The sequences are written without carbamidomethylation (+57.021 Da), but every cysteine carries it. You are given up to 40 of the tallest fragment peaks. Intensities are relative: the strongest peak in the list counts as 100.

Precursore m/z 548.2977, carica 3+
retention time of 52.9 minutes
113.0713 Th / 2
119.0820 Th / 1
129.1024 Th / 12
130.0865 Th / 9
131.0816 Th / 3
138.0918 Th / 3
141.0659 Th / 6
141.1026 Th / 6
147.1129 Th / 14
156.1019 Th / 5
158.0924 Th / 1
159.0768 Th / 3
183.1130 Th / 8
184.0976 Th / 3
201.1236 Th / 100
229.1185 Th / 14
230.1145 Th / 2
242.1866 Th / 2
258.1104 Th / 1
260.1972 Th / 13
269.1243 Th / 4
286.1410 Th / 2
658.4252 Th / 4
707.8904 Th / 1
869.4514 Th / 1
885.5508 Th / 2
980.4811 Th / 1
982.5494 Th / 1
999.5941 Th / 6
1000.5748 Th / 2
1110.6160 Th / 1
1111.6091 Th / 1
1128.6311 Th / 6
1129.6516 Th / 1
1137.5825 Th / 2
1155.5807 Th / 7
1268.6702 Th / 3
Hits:
1. DLGTQENNIRLELK, probability 99%
PTMs: none; Mass error: +1.6 ppm; Share of listed intensity explained: 80%; Bond coverage: 8 of 13; Protein match: DNA-directed RNA polymerase subunit beta' (rpoC, A0AAJ5VCT3); Position in protein: 147-160; Observed mass: 1641.871 Da
Fragment ions: 147.1129 = y1; 260.1972 = y2; 658.4252 = y5; 885.5508 = y7; 999.5941 = y8; 1128.6311 = y9; 707.8904 = y12 2+; 229.1185 = b2; 286.1410 = b3; 129.1024 = y1-H2O; 130.0865 = y1-NH3; 242.1866 = y2-H2O; 1111.6091 = y9-NH3; 201.1236 = a2; 131.0816 = int GT-CO; 141.0659 = int GT-H2O; 159.0768 = int GT; 230.1145 = int TQ; 258.1104 = int QE

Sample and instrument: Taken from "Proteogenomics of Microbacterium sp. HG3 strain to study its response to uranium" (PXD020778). In terms of species, the sample is from Microbacterium sp. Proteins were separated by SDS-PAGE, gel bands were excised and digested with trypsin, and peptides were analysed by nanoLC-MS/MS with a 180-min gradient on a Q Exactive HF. Sample details: strain: HG3. Proteolysis: trypsin. The mass spectrometer was Q Exactive HF.